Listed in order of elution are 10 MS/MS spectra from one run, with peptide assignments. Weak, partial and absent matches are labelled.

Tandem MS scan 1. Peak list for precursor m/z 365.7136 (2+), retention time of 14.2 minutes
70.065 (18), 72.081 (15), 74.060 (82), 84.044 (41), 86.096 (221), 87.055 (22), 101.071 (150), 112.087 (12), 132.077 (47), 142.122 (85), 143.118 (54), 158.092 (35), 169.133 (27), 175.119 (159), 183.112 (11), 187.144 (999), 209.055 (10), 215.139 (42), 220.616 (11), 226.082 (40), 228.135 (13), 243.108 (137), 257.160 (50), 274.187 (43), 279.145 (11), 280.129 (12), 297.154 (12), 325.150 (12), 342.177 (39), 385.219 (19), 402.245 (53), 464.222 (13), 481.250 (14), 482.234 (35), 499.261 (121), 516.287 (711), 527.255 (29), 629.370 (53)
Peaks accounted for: [(175.119, "y1"), (274.187, "y2"), (516.287, "y5"), (629.370, "y6"), (215.139, "b2"), (158.092, "y1-NH3"), (257.160, "y2-NH3"), (499.261, "y5-NH3"), (74.060, "a1"), (187.144, "a2"), (243.108, "internal AGN"), (342.177, "internal AGNV"), (72.081, "imm V"), (86.096, "imm L/I"), (87.055, "imm N"), (112.087, "imm R-NH3")]
Possible sequences:
1) TIAGNVR (prob. 55%)

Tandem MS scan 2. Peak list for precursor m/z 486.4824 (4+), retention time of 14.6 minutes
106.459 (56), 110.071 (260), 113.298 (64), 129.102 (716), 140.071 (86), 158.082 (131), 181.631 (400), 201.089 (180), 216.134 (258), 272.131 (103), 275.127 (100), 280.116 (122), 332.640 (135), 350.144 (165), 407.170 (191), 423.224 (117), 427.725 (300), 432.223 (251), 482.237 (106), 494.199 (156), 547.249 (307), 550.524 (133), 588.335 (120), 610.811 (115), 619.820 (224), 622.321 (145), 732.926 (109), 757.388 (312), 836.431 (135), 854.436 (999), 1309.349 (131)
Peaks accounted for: [(432.223, "y4"), (547.249, "y5"), (757.388, "y7"), (854.436, "y8"), (427.725, "y8²⁺"), (622.321, "y12²⁺"), (129.102, "y1-H2O"), (836.431, "y8-H2O"), (350.144, "b3-H2O"), (407.170, "b4-H2O"), (494.199, "b5-H2O"), (216.134, "internal SK"), (423.224, "internal PPLD"), (110.071, "imm H")]
Possible sequences:
1) ETHGSTSSSSKPPLDGNNK (prob. 90%)
Precursor error: -1.2 ppm; Bond coverage: 5 of 18

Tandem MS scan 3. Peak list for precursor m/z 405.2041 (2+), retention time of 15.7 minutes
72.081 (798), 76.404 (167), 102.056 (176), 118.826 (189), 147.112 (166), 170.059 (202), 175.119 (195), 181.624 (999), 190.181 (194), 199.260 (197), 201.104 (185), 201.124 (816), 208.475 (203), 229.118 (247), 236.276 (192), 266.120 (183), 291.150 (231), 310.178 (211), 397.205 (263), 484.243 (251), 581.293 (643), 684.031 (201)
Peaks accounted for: [(147.112, "y1"), (310.178, "y2"), (397.205, "y3"), (484.243, "y4"), (581.293, "y5"), (291.150, "y5²⁺"), (229.118, "b2"), (201.124, "a2"), (72.081, "imm V"), (102.056, "imm E")]
Possible sequences:
1) VEPSSYK (prob. 90%)
Precursor error: -3.7 ppm; Bond coverage: 5 of 6

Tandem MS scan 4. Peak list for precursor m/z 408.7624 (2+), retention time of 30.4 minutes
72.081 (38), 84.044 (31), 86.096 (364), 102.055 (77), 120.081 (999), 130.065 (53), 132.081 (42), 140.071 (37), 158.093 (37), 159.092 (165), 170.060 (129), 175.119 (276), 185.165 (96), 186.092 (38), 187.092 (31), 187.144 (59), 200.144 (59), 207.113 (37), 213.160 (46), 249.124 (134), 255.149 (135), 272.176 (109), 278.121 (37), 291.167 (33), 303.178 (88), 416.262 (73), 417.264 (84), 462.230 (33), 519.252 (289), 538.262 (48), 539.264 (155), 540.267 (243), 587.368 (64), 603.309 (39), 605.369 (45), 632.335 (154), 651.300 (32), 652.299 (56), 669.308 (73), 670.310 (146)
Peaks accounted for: no ion series assigned
Possible sequences: no reliable match

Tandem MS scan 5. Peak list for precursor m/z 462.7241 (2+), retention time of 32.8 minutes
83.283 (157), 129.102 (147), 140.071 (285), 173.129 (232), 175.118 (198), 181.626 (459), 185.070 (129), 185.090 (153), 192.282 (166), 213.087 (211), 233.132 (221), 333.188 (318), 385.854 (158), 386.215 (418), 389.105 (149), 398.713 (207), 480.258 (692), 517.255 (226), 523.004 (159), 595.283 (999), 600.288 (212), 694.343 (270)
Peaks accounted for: [(175.118, "y1"), (333.188, "y3"), (480.258, "y4"), (595.283, "y5"), (694.343, "y6"), (213.087, "b2-H2O")]
Possible sequences:
1) ETVDFSAR (prob. 95%)
Precursor error: -1.3 ppm; Bond coverage: 5 of 7

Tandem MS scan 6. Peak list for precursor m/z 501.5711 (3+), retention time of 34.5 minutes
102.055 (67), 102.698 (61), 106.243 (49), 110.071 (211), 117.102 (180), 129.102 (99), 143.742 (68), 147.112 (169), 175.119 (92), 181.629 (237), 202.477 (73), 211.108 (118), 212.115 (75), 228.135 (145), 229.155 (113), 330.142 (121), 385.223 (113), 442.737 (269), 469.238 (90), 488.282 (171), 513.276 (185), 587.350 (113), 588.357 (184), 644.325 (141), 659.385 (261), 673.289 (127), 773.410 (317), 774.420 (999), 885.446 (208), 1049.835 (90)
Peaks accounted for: no ion series assigned
Possible sequences: unknown

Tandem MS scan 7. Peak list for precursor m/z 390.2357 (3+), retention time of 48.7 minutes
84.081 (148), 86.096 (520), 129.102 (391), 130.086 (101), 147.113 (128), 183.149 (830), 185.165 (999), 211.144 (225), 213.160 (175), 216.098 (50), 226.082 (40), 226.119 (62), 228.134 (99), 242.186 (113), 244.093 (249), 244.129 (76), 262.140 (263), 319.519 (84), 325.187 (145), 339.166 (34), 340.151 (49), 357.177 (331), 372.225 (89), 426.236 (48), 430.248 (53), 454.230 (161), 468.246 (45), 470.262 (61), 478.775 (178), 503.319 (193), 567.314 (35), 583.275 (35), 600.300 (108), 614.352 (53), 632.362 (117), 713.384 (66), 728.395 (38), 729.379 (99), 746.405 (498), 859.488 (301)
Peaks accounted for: no ion series assigned
Possible sequences: none found

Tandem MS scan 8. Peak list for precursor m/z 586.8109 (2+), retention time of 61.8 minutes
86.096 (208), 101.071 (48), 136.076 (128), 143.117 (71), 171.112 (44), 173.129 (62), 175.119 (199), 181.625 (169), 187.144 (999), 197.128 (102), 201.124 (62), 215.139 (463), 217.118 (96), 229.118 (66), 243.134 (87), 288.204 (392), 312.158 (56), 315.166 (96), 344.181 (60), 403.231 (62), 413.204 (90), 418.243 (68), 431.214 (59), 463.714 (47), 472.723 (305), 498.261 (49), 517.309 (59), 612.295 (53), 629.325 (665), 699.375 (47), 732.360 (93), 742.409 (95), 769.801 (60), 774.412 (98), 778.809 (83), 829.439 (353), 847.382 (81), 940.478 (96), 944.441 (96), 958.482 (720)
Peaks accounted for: no ion series assigned
Possible sequences: not identified

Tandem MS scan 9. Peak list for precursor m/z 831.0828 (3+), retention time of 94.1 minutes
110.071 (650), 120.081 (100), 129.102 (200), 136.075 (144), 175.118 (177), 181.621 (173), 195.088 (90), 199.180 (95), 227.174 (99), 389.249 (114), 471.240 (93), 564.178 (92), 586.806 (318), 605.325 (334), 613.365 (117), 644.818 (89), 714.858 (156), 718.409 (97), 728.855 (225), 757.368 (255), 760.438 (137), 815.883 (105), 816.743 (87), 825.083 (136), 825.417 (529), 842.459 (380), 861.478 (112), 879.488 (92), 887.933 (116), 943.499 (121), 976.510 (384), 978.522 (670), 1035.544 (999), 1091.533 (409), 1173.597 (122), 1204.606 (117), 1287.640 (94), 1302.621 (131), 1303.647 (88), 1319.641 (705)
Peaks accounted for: no ion series assigned
Possible sequences: unknown

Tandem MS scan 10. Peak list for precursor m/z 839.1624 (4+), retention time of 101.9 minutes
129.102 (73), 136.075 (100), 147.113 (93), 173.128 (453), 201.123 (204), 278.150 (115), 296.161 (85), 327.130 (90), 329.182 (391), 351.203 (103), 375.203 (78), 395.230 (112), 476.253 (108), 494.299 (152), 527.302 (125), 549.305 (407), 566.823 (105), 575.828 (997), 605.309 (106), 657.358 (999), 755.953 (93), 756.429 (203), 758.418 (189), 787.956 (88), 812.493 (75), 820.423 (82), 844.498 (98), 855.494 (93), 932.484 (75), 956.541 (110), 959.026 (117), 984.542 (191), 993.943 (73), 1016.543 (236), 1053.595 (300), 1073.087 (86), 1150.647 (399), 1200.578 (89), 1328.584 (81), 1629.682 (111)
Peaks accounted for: no ion series assigned
Possible sequences: none found

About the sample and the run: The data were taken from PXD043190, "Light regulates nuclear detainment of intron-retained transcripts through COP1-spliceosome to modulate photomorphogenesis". Source organism: Arabidopsis thaliana. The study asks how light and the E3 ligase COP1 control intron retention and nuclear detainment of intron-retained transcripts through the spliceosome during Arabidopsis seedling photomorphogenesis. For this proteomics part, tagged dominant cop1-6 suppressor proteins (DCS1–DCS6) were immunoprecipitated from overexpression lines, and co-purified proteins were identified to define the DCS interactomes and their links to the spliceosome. Experimental condition: genotype: DCS3 overexpression (HA tag); treatment: immunoprecipitation bait DCS3 (HA tag). Proteins were cut into peptides with trypsin. Fragment spectra were generated by HCD and measured on Orbitrap Fusion.